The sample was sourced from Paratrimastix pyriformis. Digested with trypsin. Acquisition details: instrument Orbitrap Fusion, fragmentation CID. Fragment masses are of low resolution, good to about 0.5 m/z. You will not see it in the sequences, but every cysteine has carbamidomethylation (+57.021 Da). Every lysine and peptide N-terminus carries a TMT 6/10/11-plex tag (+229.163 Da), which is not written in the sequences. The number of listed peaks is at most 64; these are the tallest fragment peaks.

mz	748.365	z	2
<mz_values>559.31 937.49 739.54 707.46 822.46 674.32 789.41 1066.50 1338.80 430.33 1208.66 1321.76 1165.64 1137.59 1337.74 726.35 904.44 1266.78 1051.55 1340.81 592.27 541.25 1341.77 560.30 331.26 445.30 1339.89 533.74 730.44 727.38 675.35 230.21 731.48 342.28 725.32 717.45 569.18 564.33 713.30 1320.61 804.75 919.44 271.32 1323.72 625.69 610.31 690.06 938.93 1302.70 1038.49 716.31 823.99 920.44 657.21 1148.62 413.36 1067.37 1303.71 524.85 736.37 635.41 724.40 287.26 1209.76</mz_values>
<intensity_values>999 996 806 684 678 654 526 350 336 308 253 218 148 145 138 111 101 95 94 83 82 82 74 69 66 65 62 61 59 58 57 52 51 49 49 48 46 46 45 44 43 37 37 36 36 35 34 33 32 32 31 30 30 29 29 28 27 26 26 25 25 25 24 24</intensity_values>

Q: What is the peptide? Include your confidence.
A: TNFDDDEAALR, very strong

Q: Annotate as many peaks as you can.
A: 331.26 b1 | 342.28 y3-NH3 | 413.36 y4-NH3 | 430.33 y4 | 445.30 b2 | 559.31 y5 | 560.30 y5 M+1 | 564.33 a3 | 592.27 b3 | 674.32 y6 | 675.35 y6 M+1 | 707.46 b4 | 739.54 prec-H2O²⁺ | 789.41 y7 | 822.46 b5 | 904.44 y8 | 919.44 b6-H2O | 937.49 b6 | 1038.49 a7 | 1051.55 y9 | 1066.50 b7 | 1067.37 b7 M+1 | 1137.59 b8 | 1148.62 y10-NH3 | 1165.64 y10 | 1208.66 b9 | 1209.76 b9 M+1 | 1321.76 b10